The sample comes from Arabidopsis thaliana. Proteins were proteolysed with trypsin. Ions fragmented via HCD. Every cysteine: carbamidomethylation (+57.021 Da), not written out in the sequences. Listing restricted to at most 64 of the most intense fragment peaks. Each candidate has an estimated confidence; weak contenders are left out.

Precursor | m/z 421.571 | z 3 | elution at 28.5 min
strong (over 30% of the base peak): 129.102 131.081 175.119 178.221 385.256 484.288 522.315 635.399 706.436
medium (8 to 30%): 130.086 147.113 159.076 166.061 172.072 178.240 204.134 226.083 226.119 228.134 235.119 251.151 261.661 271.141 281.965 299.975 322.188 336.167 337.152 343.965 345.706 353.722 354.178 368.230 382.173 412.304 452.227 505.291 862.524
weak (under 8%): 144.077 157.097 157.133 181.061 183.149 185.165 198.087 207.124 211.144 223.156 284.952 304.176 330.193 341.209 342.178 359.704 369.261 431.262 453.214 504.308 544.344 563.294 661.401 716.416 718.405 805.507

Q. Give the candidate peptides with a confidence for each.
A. SAQNGVAIHPLR (prob. 99%)

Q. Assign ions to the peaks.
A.
  175.119 y1
  385.256 y3
  522.315 y4
  261.661 y4^2+
  635.399 y5
  706.436 y6
  353.722 y6^2+
  805.507 y7
  862.524 y8
  159.076 b2
  368.230 y3-NH3
  504.308 y4-H2O
  505.291 y4-NH3
  131.081 a2
  129.102 internal GV-CO
  144.077 internal NG-CO
  157.097 internal GV
  172.072 internal NG
  183.149 internal PL-CO
  207.124 internal HP-CO
  211.144 internal PL
  223.156 internal IH-CO
  228.134 internal GVA
  235.119 internal HP
  251.151 internal IH
  271.141 internal NGV
  322.188 internal AIH
  342.178 internal NGVA

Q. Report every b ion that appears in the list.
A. b2.

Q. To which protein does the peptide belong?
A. U3 snoRNP-associated protein-like EMB2271 (EMB2271, Q3MKM6), residues 466 to 477 (other genes whose proteins hold it: 7).